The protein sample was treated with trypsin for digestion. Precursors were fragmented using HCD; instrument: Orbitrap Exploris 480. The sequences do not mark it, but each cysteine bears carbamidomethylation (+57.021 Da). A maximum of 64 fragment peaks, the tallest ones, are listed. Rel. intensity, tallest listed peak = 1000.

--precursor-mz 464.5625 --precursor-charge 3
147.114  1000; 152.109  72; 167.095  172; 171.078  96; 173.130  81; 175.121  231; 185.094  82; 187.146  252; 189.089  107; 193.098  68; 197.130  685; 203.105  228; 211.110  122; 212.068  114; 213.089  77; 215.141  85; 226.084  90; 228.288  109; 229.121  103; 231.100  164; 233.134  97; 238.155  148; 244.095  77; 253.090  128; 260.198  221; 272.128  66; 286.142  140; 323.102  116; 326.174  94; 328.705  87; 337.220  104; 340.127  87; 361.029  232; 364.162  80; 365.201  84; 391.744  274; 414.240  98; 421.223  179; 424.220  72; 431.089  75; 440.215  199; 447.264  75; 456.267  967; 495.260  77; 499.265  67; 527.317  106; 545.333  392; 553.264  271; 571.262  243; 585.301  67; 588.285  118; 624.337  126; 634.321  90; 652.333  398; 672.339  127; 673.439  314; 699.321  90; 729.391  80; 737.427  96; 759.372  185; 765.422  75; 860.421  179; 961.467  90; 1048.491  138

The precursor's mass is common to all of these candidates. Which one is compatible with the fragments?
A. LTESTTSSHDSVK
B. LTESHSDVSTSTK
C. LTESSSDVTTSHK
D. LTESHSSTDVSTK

LTESTTSSHDSVK, labeled A. Matching b and y ions: 8 for A, 4 for B, 4 for C and 4 for D.

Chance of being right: 99%
Matched peaks: 147.114 = y1, 187.146 = a2, 197.130 = b2-H2O, 215.141 = b2, 326.174 = b3-H2O, 340.127 = SHD internal, 585.301 = y5, 672.339 = y6, 759.372 = y7, 860.421 = y8, 961.467 = y9, 1048.491 = y10